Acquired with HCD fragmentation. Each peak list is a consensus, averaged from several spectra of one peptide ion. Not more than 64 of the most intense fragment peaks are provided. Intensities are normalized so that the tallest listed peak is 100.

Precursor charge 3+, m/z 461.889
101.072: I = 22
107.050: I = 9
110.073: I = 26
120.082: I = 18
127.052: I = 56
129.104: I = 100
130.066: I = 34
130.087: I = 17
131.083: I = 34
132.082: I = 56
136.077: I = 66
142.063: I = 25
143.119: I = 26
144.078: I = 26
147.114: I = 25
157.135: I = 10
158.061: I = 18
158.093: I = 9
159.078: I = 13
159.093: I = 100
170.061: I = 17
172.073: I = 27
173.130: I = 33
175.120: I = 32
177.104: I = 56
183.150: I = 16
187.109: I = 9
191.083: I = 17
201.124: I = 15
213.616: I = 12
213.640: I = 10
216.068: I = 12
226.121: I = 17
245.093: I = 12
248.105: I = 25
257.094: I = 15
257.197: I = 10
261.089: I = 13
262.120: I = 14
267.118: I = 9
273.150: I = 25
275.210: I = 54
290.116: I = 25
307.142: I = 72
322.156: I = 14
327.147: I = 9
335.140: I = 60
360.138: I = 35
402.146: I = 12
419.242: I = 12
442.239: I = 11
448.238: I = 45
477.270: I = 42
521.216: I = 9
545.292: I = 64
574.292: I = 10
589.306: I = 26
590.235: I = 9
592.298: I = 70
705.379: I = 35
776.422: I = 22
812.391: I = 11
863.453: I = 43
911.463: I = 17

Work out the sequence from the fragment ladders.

Precursor m/z = 461.889, charge = 3+, neutral mass = 1382.645 Da.

y ions, from the C-terminus, starting at water plus a proton (19.018):
y1 147.114: +128.096 = K
y2 275.210: +128.096 = K
y4 477.270: +202.060 = possibly A + M, or C + V, or D + S (order not shown)
y5 592.298: +115.028 = D
y6 705.379: +113.081 = L/I
y7 776.422: +71.043 = A
y8 863.453: +87.031 = S
Spacing between the final y ion and MH+: 520.20 = a stretch that the mass alone does not identify

Take a proton (1.007) as the start and read the b series from the N-terminus:
b? 335.140: +334.133 = a stretch that the mass alone does not identify
b? 521.216: +186.076 = W

From these steps alone: (334.133 Da)WSALD(202.060 Da)KK. I and L are not distinguished.

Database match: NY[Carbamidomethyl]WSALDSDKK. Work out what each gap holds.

Gap 334.133 -> NY[Carbamidomethyl] (334.128)
Gap 202.060 -> SD (202.059)
Whole peptide: calculated 1382.647 Da, measured 1382.645.

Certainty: 99%
Identified fragments: 147.114 y1; 275.210 y2; 477.270 y4; 592.298 y5; 705.379 y6; 776.422 y7; 863.453 y8; 335.140 b2; 521.216 b3; 129.104 y1-18; 130.087 y1-17; 257.197 y2-18; 187.109 y3-17(2+); 574.292 y5-18; 590.235 b4-18; 307.142 a2; 136.077 Y immonium; 159.093 W immonium